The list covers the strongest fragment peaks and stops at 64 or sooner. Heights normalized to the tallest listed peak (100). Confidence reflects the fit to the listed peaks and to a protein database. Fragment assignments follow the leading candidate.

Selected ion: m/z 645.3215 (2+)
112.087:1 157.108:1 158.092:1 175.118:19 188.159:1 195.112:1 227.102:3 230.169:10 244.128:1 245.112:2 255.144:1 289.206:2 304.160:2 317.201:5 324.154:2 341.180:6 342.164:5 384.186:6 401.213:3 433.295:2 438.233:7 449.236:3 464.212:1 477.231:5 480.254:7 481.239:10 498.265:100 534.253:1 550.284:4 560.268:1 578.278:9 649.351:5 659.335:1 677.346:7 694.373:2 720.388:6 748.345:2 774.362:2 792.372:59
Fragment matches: 498.265: y4, 792.372: b5, 175.118: y1, 481.239: y4-NH3, 230.169: intact tag, 578.278: b3, 677.346: b4, 480.254: y4-H2O, 384.186: y3-NH3, 317.201: b1, 477.231: b2, 649.351: a4, 550.284: a3, 227.102: internal PE, 401.213: y3, 449.236: a2, 324.154: internal PPE, 289.206: a1, 774.362: b5-H2O, 304.160: y2, 659.335: b4-H2O, 560.268: b3-H2O, 195.112: internal PP, 112.087: immonium R-NH3, 157.108: y1-H2O, 158.092: y1-NH3
Possible identities:
  (tmt)-SC(cam)TVDPPER, probability 0.99
Mods: a TMT 6/10/11-plex tag on the N-terminus and carbamidomethylation on C2
Bond coverage: 8 of 8
Taxon: Chlamydomonas reinhardtii
Precursor neutral mass: 1288.628 Da
Order taken from the database: none

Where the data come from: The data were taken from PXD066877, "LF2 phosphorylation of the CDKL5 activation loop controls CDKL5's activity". The analysed material came from Chlamydomonas reinhardtii. Experimental condition: method: TMT 6-plex, Q Exactive Plus. The protein sample was treated with trypsin for digestion. Dissociation method: HCD.